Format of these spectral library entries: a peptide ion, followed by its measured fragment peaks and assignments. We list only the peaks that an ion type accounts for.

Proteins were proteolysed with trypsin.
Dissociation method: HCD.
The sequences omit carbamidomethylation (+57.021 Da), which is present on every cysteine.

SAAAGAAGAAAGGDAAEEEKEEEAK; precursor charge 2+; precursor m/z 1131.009
200.1015	17	AAG internal
230.1127	24	b3
271.1387	18	AAAG internal
301.1497	17	b4
340.1610	49	b5-H2O
358.1690	19	b5
401.2142	19	a6
411.1976	59	b6-H2O
429.2074	48	b6
482.2352	32	b7-H2O
500.2462	30	b7
539.2559	38	b8-H2O
557.2680	33	b8
610.2905	40	b9-H2O
628.2980	35	b9
681.3220	35	b10-H2O
699.3408	33	b10
733.3654	24	y6
752.3666	20	b11-H2O
862.4145	23	y7
952.4288	27	y20^2+
980.9324	46	y21^2+
1051.9863	19	y23^2+
1120.4965	25	y9
1122.0153	19	p-H2O^2+
1191.5294	19	y10
1262.5693	36	y11
1377.5770	14	y12
1434.6093	19	y13
1491.6443	100	y14
1562.6849	91	y15
1633.7039	67	y16
1704.7318	18	y17
1705.7218	25	y17 isotope
1761.7690	76	y18
1832.7906	39	y19
Certainty: 0.99

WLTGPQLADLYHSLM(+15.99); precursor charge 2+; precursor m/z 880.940
101.0716	36	imm Q
110.0718	22	imm H
136.0759	31	imm Y
159.0920	40	imm W
166.0538	27	y1
201.1241	14	SL internal
226.1189	30	PQ internal
272.1766	100	a2
279.1375	19	y2
300.1715	55	b2
366.1726	13	y3
384.1889	19	TGPQ internal
401.2191	22	b3
503.2298	41	y4
652.3155	20	y11^2+
666.2936	17	y5
779.3792	17	y6
894.3967	38	y7
965.4286	65	y8
1078.5182	32	y9
1360.6382	21	y12
1461.7296	19	y13
Certainty: 0.99

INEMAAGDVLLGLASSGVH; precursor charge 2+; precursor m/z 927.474
156.0768	60	y1
228.1339	85	b2
244.0940	51	AGD internal
357.1771	100	b3
486.2322	41	y5
727.3766	76	y8
840.4493	42	y9
953.5393	49	y10
1224.6560	69	y13
1295.6798	44	y14
Certainty: 0.99

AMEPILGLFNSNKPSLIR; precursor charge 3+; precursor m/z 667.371
102.0555	12	imm E
120.0810	36	imm F
175.0897	100	a2
175.1194	22	y1
183.1487	67	PI-CO internal
201.1232	16	SL internal
203.0844	64	b2
211.1435	36	PI internal
324.2253	10	PIL internal
332.1272	12	b3
556.9962	12	y15^3+
557.3307	20	y15^3+ isotope
579.8108	9	y10-NH3^2+
585.3710	59	y5
588.3316	26	y10^2+
644.8697	20	y11^2+
645.3672	25	y11^2+ isotope
673.3830	72	y12^2+
721.4128	14	y13-NH3^2+
729.9255	79	y13^2+
786.4608	18	y14^2+
834.9910	68	y15^2+
890.4963	12	y16-H2O^2+
914.5366	16	y8
1028.5770	25	y9
1175.6525	26	y10
1345.7511	21	y12
1458.8391	13	y13
Certainty: 0.99